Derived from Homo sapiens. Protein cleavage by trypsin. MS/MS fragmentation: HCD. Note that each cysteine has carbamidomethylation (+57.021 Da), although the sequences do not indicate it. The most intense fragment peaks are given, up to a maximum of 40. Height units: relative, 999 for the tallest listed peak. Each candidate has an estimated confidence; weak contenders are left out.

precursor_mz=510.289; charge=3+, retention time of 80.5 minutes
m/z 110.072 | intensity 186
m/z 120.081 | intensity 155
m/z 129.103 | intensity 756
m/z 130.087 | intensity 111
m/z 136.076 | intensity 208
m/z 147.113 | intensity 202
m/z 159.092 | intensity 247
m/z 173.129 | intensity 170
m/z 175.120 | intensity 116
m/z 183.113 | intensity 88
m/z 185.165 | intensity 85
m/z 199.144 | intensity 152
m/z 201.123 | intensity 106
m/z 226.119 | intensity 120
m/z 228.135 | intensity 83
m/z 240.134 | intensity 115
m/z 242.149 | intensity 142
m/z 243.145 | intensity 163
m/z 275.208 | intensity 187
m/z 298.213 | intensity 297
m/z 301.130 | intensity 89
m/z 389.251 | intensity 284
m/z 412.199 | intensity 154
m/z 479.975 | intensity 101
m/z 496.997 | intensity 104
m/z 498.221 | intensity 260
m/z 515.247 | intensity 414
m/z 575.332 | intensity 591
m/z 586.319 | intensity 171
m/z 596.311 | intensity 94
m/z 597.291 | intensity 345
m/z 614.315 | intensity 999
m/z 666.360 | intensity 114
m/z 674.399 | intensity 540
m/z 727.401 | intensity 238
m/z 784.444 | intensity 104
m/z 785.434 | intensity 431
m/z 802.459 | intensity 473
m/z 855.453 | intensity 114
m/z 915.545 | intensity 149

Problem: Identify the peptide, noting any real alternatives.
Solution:
1) KEEQVIQVWNKK	firm

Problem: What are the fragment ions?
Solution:
614.315,b5
129.103,y1-H2O
575.332,y4
674.399,y5
802.459,y6
785.434,y6-NH3
515.247,b4
597.291,b5-NH3
389.251,y3
498.221,b4-NH3
159.092,imm W
727.401,b6
147.113,y1
275.208,y2
586.319,a5
243.145,NK internal
915.545,y7
242.149,IQ internal
240.134,b2-H2O
855.453,b7
130.087,y1-NH3
596.311,b5-H2O
301.130,WN internal
228.135,QV internal

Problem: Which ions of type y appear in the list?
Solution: y1, y2, y3, y4, y5, y6 and y7.